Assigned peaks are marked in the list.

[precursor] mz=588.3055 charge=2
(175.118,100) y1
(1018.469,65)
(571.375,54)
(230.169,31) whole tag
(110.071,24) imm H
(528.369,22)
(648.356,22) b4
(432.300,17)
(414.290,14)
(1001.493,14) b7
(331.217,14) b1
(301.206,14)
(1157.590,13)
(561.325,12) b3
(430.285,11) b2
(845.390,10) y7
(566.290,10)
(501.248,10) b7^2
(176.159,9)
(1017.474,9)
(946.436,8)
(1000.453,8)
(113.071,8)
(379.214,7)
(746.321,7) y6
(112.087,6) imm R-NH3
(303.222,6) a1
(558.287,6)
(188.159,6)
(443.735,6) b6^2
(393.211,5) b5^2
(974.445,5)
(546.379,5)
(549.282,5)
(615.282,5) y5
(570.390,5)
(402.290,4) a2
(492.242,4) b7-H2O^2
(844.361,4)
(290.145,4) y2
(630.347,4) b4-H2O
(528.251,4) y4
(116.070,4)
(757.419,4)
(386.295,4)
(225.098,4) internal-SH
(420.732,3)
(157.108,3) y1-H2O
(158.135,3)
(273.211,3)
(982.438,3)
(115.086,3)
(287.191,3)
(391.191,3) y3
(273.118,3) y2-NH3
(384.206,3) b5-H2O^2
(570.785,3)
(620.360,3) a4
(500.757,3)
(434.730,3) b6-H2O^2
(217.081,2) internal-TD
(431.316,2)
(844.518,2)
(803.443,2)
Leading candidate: [TMT6plex]-TVMSHTDR, 99%
PTMs: a TMT 6/10/11-plex tag on the N-terminus
Molecular formula: C45[13C]4H83N14[15N]O16S
Theoretical neutral mass: 1174.5967 Da
Precursor error: -0.3 ppm
Backbone bonds with an ion: 7 of 7
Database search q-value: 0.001
From protein: Phosphotriesterase-related protein (v1g177083, A7RFA1)
Position in protein: 227-234
Species: Nematostella vectensis
Order taken from the database: none

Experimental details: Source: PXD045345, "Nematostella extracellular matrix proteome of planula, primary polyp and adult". Organism: Nematostella vectensis. Sample conditions: material: decellularized mesoglea (extracellular matrix). Cleavage enzyme: trypsin. Spectrometer: Q Exactive.